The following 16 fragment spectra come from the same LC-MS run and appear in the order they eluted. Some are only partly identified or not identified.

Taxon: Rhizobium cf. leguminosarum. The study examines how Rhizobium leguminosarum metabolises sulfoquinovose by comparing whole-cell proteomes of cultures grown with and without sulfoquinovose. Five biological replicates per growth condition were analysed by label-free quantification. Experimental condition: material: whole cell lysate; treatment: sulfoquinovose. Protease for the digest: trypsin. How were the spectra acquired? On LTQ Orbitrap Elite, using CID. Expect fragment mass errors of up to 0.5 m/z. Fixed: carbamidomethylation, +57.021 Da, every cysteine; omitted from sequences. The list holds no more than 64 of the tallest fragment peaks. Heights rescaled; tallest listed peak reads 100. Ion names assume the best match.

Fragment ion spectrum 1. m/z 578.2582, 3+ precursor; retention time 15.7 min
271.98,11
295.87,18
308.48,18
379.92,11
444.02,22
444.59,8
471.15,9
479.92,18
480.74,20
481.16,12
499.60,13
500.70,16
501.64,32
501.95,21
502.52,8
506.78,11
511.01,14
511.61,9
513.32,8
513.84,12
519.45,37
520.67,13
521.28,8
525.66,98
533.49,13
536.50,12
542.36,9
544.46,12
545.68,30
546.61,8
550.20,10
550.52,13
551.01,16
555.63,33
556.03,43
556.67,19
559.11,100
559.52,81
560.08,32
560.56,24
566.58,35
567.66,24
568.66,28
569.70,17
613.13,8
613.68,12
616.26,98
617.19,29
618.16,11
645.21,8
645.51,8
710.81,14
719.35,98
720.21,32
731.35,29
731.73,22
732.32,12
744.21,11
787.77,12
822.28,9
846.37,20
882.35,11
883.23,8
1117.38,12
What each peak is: y5 (519.45); y6 +P (616.26); y7 +D (731.35); y8 +D (846.37); y11++ +HNQ (613.68); y13++ +PD (719.35); y14++ +H (787.77); y14+++ (525.66); b6 (645.21); b8++ +NQ (444.59); b9++ +D (501.64); b10 +D (1117.38); b10++ (559.11); b14++ (744.21); y6 isotope (617.19)
Sequence: SAHPDHNQDDPTATAR
Probability correct: 99%
Mods: none
Share of listed intensity explained: 41%

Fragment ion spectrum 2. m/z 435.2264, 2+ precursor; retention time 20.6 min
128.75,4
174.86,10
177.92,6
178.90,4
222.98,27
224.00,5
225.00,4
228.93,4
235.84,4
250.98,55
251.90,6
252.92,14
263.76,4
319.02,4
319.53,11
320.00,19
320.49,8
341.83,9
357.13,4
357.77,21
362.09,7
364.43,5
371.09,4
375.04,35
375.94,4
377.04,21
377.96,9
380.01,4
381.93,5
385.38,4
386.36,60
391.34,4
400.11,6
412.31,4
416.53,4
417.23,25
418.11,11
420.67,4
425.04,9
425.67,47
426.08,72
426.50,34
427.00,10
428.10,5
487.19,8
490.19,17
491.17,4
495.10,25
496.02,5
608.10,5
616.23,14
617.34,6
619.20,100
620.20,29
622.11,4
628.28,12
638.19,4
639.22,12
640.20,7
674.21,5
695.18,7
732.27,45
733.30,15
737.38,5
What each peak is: y1 +R (174.86); y3 +LS (375.04); y4 +D (490.19); y5 +E (619.20); y6 +L (732.27); b2 +HL (250.98); b3 +E (380.01); b4 +D (495.10); b5 +L (608.10); b6 +S (695.18); y3-H2O (357.13); y6-H2O++ (357.77); b3-H2O (362.09); a2 (222.98); p-H2O++ (426.08); y3 isotope (375.94); y4 isotope (491.17); b4 isotope (496.02); y5 isotope (620.20); y6 isotope (733.30)
Sequence: HLEDLSR
Probability correct: 50%
Also possible: HLEDISR (confidence 50%)
These differ only by I and L, which have the same mass.

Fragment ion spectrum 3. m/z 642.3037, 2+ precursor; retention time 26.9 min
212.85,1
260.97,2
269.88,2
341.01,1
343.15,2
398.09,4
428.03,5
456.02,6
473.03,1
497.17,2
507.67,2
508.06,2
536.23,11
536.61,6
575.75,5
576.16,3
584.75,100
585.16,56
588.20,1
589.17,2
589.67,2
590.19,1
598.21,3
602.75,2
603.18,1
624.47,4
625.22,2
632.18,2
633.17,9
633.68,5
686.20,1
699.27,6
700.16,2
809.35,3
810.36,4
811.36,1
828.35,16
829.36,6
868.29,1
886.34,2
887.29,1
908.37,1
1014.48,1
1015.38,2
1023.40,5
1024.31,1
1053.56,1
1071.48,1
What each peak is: y3 +GGK (260.97); y4 +H (398.09); y5 +V (497.17); y6 +T (598.21); y7 +T (699.27); y8 +E (828.35); y10++ +GW (536.23); y11++ +P (584.75); b4 (456.02); b5 +E (585.16); b6 +T (686.20); b8 +TV (886.34); b9 +H (1023.40); y8-H2O (810.36); y11-H2O++ (575.75); a4 (428.03); p-H2O++ (633.17); y7 isotope (700.16); y8 isotope (829.36); b8 isotope (887.29); b9 isotope (1024.31)
Sequence: DPGWETTVHGGK
Probability correct: 99%
Mods: none
Share of listed intensity explained: 82%
Protein: DUF3617 family protein (HLI17_32430, A0A7Y2RBF9)

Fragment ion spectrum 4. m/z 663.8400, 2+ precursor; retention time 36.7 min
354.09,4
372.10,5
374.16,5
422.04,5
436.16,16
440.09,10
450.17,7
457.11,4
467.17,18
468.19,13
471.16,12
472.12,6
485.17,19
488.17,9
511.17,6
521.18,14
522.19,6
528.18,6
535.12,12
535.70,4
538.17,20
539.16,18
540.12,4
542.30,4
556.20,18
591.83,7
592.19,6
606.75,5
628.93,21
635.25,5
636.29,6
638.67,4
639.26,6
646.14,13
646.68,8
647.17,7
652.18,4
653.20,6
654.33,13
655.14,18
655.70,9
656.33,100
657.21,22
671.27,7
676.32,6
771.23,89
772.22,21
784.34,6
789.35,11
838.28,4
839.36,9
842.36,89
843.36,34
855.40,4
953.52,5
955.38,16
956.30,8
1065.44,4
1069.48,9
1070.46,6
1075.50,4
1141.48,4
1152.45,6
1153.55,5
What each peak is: y3 +QAR (374.16); y4 +N (488.17); y6 +PA (656.33); y7 +D (771.23); y8 +A (842.36); y9 +L (955.38); y10 +N (1069.48); y10++ (535.12); y11++ +I (591.83); y12++ +S (635.25); b4 (372.10); b5 +L (485.17); b6 +A (556.20); b7 +D (671.27); b9 +PA (839.36); b10 +N (953.52); b12 +QA (1152.45); y4-NH3 (471.16); y6-NH3 (639.26); b4-H2O (354.09); b5-H2O (467.17); b6-H2O (538.17); b7-H2O (653.20); a5 (457.11); p-NH3++ (655.70); y6 isotope (657.21); y7 isotope (772.22); y8 isotope (843.36); y9 isotope (956.30); y10 isotope (1070.46)
Sequence: GSINLADPANQAR
Probability correct: 99%
Mods: none
Share of listed intensity explained: 68%

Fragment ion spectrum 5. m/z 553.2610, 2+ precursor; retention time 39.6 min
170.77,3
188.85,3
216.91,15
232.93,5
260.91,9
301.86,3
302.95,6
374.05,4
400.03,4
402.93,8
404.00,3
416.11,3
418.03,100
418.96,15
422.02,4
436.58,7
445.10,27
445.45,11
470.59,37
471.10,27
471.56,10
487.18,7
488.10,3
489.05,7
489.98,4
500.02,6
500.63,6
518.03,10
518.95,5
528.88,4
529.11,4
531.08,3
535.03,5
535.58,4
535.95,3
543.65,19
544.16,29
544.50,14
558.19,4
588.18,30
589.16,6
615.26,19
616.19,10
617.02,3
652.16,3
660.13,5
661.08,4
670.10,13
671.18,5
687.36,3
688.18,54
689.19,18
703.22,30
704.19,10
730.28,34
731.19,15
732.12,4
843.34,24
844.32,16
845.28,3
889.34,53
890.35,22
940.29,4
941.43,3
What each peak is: y4 (418.03); y5 +I (531.08); y6 +G (588.18); y7 +D (703.22); y8 +W (889.34); y8++ (445.10); b2 +TD (216.91); b3 +W (402.93); b4 +D (518.03); b6 +GI (688.18); y3-H2O (302.95); y4-H2O (400.03); b4-H2O (500.02); b6-H2O (670.10); a6 (660.13); p-H2O++ (544.16); b3 isotope (404.00); y4 isotope (418.96); y6 isotope (589.16); b6-H2O isotope (671.18); b6 isotope (689.19); y7 isotope (704.19); y8 isotope (890.35)
Sequence: TDWDGIPSSK
Probability correct: 99%
Mods: none
Share of listed intensity explained: 56%

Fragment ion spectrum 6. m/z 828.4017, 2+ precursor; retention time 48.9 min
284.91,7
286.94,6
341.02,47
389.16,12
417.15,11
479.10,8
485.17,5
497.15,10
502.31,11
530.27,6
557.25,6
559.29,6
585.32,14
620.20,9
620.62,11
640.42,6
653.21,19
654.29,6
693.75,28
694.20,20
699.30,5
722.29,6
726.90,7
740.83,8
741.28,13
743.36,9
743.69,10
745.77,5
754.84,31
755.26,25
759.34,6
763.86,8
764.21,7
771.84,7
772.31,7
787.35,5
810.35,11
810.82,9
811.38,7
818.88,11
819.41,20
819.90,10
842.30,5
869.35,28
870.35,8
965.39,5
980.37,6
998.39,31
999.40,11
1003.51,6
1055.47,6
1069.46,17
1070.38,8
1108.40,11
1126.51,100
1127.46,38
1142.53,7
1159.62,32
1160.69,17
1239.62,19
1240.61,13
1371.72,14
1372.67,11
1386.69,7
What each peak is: y4 (497.15); y5 +R (653.21); y7 +SE (869.35); y8 +E (998.39); y9 +A (1069.46); y10 +G (1126.51); y12 +FL (1386.69); y12++ (693.75); y13++ +V (743.69); y14++ +G (771.84); b4 (417.15); b5 +L (530.27); b8 +GAE (787.35); b10 +SE (1003.51); b11 +R (1159.62); b13 +PD (1371.72); b14++ +H (754.84); y4-H2O (479.10); y8-H2O (980.37); y10-H2O (1108.40); b7-H2O (640.42); b11-NH3 (1142.53); a4 (389.16); a5 (502.31); a6 (559.29); y11 or b12-NH3 (1239.62); p-H2O++ (819.41); y5 isotope (654.29); y7 isotope (870.35); y8 isotope (999.40); y9 isotope (1070.38); y10 isotope (1127.46); b11 isotope (1160.69); b13 isotope (1372.67)
Sequence: LGVFLGAESERPDHE
Probability correct: 99%
Mods: none
Share of listed intensity explained: 65%
Protein: SRPBCC domain-containing protein (HLI17_00260, A0A7Y2QZZ0)

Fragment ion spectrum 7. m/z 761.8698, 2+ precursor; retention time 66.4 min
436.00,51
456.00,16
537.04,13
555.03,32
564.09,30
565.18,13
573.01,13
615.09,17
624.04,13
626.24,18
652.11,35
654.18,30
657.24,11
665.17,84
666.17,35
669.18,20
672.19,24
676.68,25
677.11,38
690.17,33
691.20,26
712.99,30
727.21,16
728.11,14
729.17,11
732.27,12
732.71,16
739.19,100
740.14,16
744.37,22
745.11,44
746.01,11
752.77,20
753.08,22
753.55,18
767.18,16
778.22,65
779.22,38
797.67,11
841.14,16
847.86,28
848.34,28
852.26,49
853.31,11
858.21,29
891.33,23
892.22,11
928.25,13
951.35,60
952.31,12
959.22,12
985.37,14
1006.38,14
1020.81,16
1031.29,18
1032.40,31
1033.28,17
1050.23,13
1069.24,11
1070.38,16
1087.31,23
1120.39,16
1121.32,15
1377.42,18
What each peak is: y4 (436.00); y5 +Q (564.09); y6 +T (665.17); y7 +L (778.22); y8 +I (891.33); y9 +D (1006.38); y10 +N (1120.39); y11++ +M (626.24); b7 (745.11); b8 +L (858.21); b9 +T (959.22); b10 +Q (1087.31); b6-NH3 (615.09); b7-H2O (727.21); b8-NH3 (841.14); b10-H2O (1069.24); b10-NH3 (1070.38); p-H2O++ (752.77); y5 isotope (565.18); y6 isotope (666.17); b7 isotope (746.01); y7 isotope (779.22); y8 isotope (892.22)
Sequence: AAEMNDILTQGGFR
Probability correct: 99%
Mods: none
Share of listed intensity explained: 39%

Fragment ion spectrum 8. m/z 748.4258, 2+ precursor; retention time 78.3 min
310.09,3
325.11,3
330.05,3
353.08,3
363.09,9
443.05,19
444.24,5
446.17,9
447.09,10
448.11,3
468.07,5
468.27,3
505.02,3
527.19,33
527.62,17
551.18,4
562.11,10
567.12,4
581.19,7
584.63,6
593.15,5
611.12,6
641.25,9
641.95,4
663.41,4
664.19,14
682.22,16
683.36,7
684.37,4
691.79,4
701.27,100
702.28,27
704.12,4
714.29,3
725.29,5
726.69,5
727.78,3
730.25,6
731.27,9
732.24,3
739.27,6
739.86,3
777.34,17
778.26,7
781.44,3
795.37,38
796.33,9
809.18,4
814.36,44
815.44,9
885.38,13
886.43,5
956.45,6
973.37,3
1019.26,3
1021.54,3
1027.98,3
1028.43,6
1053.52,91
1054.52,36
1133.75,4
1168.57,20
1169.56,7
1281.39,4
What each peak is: y3 +TSR (363.09); y7 (701.27); y8 +L (814.36); y9 +A (885.38); y10 +A (956.45); y11 +P (1053.52); y11++ (527.19); y12 +D (1168.57); y13++ +I (641.25); y14++ +T (691.79); b4 (443.05); b6 +PA (611.12); b7 +A (682.22); b8 +L (795.37); b3-H2O (310.09); b6-H2O (593.15); b7-H2O (664.19); b8-H2O (777.34); p-H2O++ (739.27); y7 isotope (702.28); b8-H2O isotope (778.26); y8 isotope (815.44); y9 isotope (886.43); y11 isotope (1054.52); y12 isotope (1169.56)
Sequence: LTIDPAALPAAVTSR
Probability correct: 99%
Mods: none
Share of listed intensity explained: 73%

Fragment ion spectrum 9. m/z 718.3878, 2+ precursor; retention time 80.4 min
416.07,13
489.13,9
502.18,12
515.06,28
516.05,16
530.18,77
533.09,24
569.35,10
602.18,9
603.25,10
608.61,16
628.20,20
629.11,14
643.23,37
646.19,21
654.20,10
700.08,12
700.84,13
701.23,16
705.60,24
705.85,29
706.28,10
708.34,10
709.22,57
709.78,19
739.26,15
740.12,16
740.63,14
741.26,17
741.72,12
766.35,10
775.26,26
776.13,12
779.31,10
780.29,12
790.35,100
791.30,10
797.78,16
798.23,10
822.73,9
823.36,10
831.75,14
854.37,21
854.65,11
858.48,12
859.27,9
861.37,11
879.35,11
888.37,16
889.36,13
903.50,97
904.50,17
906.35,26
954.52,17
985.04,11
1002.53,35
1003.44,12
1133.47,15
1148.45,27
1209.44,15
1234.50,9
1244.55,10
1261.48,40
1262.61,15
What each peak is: y4 (530.18); y5 +I (643.23); y6 +F (790.35); y7 +I (903.50); y8 +V (1002.53); y9 +M (1133.47); y10 +T (1234.50); b5 (533.09); b6 +I (646.19); b8 +FI (906.35); b10 +NQ (1148.45); b11 +I (1261.48); b5-H2O (515.06); b6-H2O (628.20); b7-H2O (775.26); b8-H2O (888.37); b11-NH3 (1244.55); b4-H2O or y3 (416.07); p-H2O++ (709.22); b7-H2O isotope (776.13); y6 isotope (791.30); y7 isotope (904.50); y8 isotope (1003.44); b11 isotope (1262.61)
Sequence: SNTMVIFINQIR
Probability correct: 99%
Mods: none
Share of listed intensity explained: 58%

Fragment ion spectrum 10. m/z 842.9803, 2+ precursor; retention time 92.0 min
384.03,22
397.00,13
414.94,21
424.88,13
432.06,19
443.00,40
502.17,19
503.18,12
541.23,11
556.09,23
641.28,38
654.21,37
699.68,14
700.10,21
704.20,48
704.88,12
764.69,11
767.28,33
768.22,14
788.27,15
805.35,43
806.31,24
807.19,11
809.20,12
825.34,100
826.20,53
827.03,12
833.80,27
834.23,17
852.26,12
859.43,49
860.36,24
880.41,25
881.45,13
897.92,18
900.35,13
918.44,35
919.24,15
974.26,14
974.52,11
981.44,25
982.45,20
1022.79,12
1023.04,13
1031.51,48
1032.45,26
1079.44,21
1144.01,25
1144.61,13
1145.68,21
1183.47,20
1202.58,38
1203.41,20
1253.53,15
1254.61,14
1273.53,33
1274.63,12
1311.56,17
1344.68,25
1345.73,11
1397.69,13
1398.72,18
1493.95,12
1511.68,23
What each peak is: y4 (432.06); y5 +A (503.18); y7 +NS (704.20); y8 +T (805.35); y9 +L (918.44); y10 +I (1031.51); y11 +L (1144.61); y13 +EA (1344.68); b6 (541.23); b7 +L (654.21); b8 +I (767.28); b9 +L (880.41); b10 +T (981.44); b13 +NSA (1253.53); b15 +GS (1397.69); y8-NH3 (788.27); y9-H2O (900.35); p-H2O++ (833.80); b8 isotope (768.22); y8 isotope (806.31); b9 isotope (881.45); y9 isotope (919.24); b10 isotope (982.45); y10 isotope (1032.45); b13 isotope (1254.61); y13 isotope (1345.73)
Sequence: ALGVEALILTNSAGSLR
Probability correct: 99%
Mods: none
Share of listed intensity explained: 41%

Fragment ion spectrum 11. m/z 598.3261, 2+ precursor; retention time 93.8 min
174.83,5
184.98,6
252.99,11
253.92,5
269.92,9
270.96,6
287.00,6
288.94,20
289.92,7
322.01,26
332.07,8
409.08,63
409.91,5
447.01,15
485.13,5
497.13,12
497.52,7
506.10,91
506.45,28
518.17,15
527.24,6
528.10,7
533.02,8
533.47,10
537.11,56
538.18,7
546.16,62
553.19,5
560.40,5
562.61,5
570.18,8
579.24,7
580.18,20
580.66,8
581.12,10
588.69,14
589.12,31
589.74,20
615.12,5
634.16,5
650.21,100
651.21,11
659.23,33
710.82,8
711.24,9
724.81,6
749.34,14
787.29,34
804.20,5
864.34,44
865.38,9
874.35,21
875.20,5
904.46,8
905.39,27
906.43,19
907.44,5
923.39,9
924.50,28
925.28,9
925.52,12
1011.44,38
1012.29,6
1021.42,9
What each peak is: y2 +FR (322.01); y3 +S (409.08); y4 +Q (537.11); y5 +I (650.21); y6 +V (749.34); y7 +D (864.34); y8 +F (1011.44); y8++ (506.10); y9++ +L (562.61); b2 +AL (184.98); b3 +F (332.07); b4 +D (447.01); b5 +V (546.16); b6 +I (659.23); b7 +Q (787.29); b8 +S (874.35); b9 +F (1021.42); y8-H2O++ (497.13); b5-H2O (528.10); a5 (518.17); p-H2O++ (589.12); y3 isotope (409.91); y4 isotope (538.18); y5 isotope (651.21); y7 isotope (865.38); b8 isotope (875.20); y8 isotope (1012.29)
Sequence: ALFDVIQSFR
Probability correct: 99%
Mods: none
Share of listed intensity explained: 66%

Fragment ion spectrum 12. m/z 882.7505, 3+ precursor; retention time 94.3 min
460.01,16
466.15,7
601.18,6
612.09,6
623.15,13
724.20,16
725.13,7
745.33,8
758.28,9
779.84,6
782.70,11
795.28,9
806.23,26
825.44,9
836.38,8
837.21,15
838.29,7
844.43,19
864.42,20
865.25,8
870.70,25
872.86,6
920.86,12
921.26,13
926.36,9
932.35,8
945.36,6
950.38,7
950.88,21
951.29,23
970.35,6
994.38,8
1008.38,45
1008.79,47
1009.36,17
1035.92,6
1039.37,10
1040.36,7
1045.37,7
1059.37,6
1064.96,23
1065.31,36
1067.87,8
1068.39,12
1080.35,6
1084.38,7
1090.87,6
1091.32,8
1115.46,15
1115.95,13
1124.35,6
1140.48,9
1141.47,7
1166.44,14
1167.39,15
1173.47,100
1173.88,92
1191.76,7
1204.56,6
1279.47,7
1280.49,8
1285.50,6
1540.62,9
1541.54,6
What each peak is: y4 (466.15); y7 +PQD (806.23); y8 +D (921.26); y9 +F (1068.39); y12++ +ELH (724.20); y16++ (945.36); y18++ +LD (1059.37); y20++ +PM (1173.47); y20+++ (782.70); y21+++ +K (825.44); y22+++ +G (844.43); b10 (1084.38); b16++ (920.86); b19++ +PQD (1091.32); b20++ +V (1140.48); y19-H2O++ (1115.95); b9-H2O (951.29)
Sequence: DGKPMLDIVDDELHFDPQDVYGK
Probability correct: 99%
Mods: none
Share of listed intensity explained: 32%

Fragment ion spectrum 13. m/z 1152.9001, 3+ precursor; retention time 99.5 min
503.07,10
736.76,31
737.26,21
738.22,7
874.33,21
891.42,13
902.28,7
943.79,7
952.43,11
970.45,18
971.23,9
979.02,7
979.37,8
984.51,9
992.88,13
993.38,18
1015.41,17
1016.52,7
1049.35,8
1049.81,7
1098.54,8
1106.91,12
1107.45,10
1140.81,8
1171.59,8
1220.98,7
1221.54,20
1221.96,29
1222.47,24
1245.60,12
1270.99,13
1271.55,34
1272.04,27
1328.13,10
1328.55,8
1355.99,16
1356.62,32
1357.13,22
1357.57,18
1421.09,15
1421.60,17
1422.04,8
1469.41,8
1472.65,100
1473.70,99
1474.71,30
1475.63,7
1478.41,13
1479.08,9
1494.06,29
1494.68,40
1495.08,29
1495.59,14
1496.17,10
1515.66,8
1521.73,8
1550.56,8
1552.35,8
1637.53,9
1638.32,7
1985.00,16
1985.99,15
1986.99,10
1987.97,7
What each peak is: y5 (503.07); y14 (1472.65); y14++ (736.76); y20++ (1049.35); y21++ +D (1106.91); y23++ +TE (1221.96); y24++ +V (1271.55); y25++ +L (1328.13); y26++ +G (1356.62); y28++ +FE (1494.68); y29++ +I (1550.56); b10 (1015.41); b12 +TE (1245.60); b18++ (943.79); b19 +V (1985.00); b19++ (993.38); b27++ (1421.60); b29++ +IS (1521.73); b11-H2O (1098.54); b10 isotope (1016.52); y14 isotope (1473.70); b19 isotope (1985.99)
Sequence: IAGDIFEGLVTEDAKDNPVPGQAESWTISPDGK
Probability correct: 90%
Mods: none
Share of listed intensity explained: 49%

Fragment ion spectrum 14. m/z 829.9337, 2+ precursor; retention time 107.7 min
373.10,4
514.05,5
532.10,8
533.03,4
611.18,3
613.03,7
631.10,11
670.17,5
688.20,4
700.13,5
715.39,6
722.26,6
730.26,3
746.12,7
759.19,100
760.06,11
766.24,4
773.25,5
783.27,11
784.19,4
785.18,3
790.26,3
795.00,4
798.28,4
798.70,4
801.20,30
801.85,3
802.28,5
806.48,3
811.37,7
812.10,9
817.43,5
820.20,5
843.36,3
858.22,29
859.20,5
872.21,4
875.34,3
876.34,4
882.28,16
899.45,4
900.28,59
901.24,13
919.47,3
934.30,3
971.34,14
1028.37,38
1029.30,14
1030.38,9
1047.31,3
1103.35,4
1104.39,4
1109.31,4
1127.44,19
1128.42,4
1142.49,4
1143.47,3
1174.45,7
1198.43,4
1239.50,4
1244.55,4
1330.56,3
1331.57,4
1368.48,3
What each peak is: y6 (759.19); y7 +V (858.22); y8 +L (971.34); y9 +G (1028.37); y10 +V (1127.44); y11 +A (1198.43); b5 (532.10); b6 +V (631.10); b7 +G (688.20); b8 +L (801.20); b9 +V (900.28); b5-H2O (514.05); b6-H2O (613.03); b7-H2O (670.17); b8-H2O (783.27); b9-H2O (882.28); b12-H2O (1239.50); a8 (773.25); y6 isotope (760.06); b8-H2O isotope (784.19); y7 isotope (859.20); b9 isotope (901.24); y9 isotope (1029.30); y10 isotope (1128.42)
Sequence: DIMTAVGLVPEMINR
Probability correct: 99%
Mods: none
Share of listed intensity explained: 71%

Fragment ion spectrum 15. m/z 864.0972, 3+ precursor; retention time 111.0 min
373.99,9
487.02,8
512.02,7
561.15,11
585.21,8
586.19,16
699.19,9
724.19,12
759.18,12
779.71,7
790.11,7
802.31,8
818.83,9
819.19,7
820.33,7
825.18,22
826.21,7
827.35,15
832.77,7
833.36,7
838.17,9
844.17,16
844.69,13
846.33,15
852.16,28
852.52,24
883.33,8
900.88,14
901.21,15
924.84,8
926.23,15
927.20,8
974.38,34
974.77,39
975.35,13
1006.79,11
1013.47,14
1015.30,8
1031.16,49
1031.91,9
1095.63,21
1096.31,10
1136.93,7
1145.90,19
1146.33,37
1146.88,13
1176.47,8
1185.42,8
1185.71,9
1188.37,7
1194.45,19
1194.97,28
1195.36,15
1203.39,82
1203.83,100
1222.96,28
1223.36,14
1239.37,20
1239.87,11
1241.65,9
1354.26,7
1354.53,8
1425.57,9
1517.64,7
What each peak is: y5 (561.15); y6 +Y (724.19); y7 +T (825.18); y8 +T (926.23); y10 +DF (1188.37); y13++ +IEK (779.71); y14++ +E (844.17); y15++ +I (901.21); y16++ +F (974.77); y17++ +L (1031.16); y18++ +E (1095.63); y19++ +T (1146.33); y20++ +D (1203.83); y21++ +A (1239.37); b7 (790.11); b13 (1517.64); b13++ (759.18); b14++ +F (833.36); b15++ +T (883.33); b17++ +TY (1015.30); b21++ (1222.96); y4-NH3 (487.02); y19-H2O++ (1136.93); y20-H2O++ (1194.45); b5-H2O (512.02); b16-H2O++ (924.84); y7 isotope (826.21); y8 isotope (927.20)
Sequence: LADTELFIEIEKDFTTYGEEVK
Probability correct: 99%
Mods: none
Share of listed intensity explained: 49%

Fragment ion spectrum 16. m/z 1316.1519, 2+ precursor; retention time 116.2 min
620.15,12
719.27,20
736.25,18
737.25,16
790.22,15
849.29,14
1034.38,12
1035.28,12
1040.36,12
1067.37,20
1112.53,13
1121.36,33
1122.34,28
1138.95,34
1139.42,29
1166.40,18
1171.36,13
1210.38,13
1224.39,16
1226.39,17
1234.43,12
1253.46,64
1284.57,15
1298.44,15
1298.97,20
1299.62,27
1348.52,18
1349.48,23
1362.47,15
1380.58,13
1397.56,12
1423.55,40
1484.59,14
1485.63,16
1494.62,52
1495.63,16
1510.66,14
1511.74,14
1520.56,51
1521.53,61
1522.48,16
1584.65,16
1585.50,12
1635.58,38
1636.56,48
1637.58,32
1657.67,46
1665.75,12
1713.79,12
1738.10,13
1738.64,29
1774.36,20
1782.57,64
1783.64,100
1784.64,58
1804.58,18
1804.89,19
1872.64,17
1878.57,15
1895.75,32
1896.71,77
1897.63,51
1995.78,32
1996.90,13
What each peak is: y7 (790.22); y9 +DE (1034.38); y10 +S (1121.36); y11 +L (1234.43); y12 +N (1348.52); y14 +GD (1520.56); y15 +D (1635.58); y16 +F (1782.57); y17 +I (1895.75); y21++ (1138.95); b8 (736.25); b9 +I (849.29); b14 (1397.56); b15 +L (1510.66); b7-NH3 (620.15); b14-NH3 (1380.58); y6 or b8-NH3 (719.27); y10 isotope (1122.34); b15 isotope (1511.74); y14 isotope (1521.53)
Sequence: LAGNPLAVIFDGDNLSDEAMQAITR
Probability correct: 99%
Mods: none
Share of listed intensity explained: 31%